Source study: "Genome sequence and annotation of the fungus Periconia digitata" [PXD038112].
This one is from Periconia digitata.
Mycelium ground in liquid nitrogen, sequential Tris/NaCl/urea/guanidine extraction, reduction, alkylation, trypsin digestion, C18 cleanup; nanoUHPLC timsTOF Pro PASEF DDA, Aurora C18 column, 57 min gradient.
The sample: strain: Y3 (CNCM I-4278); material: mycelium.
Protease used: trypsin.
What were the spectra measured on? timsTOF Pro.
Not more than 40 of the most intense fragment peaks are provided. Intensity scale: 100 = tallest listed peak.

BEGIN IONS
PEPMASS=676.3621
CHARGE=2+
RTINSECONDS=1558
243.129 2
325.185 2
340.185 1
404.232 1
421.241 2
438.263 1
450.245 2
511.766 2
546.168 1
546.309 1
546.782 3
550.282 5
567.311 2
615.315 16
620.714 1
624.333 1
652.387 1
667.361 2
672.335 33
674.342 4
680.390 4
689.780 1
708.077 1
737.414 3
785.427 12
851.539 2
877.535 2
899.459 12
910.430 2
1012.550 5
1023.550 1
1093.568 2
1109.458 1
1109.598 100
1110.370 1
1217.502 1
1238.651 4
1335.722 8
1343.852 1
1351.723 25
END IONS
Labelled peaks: 404.232 (y(4)+), 615.315 (y(7)+ +PGG), 672.335 (y(8)+ +G), 785.427 (y(9)+ +L), 899.459 (y(10)+ +N), 450.245 (y(10)++), 1012.550 (y(11)+ +L), 1109.598 (y(12)+ +P), 1238.651 (y(13)+ +E), 340.185 (b(3)+ +LEP), 567.311 (b(5)+ +LN), 680.390 (b(6)+ +L), 737.414 (b(7)+ +G), 546.309 (y(12)-H2O++), 550.282 (b(5)-NH3+), 667.361 (precursor-H2O++), 1351.723 (precursor+), 325.185 (int PLN)
Suggested sequence: LEPLNLGPGGGATR
Assignment confidence: very high, 99%
PTMs: none | Molecular formula: C58H98N18O19 | Monoisotopic mass: 1350.7256 Da | Precursor mass error: -11.8 ppm | Share of listed intensity explained: 84% | Bonds covered: 8 of 13 | Protein match: Phenylacetyl-CoA ligase-like protein (PDIGIT_LOCUS2906, A0A9W4U7L1) | Residues: 193-206 | Organism: Periconia digitata | Stretches of unproven order: P8-G10, G11-R14